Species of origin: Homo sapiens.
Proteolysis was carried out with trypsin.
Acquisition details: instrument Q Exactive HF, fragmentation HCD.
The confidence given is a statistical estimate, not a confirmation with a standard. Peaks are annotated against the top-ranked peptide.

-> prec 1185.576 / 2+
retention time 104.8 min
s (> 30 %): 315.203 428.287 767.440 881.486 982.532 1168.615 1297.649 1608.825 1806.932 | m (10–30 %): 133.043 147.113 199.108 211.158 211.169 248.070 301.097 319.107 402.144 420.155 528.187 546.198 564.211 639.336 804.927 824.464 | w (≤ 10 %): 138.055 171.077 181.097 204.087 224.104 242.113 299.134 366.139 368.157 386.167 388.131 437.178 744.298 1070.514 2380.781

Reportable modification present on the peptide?
Yes, list carbamidomethylation on C1.

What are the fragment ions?
* 133.043 = a1
* 147.113 = y1
* 181.097 = PT-H2O internal
* 199.108 = PT internal
* 224.104 = GSP-H2O internal
* 242.113 = GSP internal
* 248.070 = b2
* 301.097 = b3-H2O
* 315.203 = y3
* 319.107 = b3
* 402.144 = b4-H2O
* 420.155 = b4
* 428.287 = y4
* 546.198 = b6-H2O
* 564.211 = b6
* 639.336 = PTPTLE internal
* 744.298 = b8-H2O
* 767.440 = y8
* 804.927 = y16++
* 824.464 = y9
* 881.486 = y10
* 982.532 = y11
* 1168.615 = y12
* 1297.649 = y13
* 1608.825 = y16
* 1806.932 = y18

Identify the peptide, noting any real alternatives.
C(cam)SATGSPTPTLEWTGGPGGQLPAK
Reliability: secure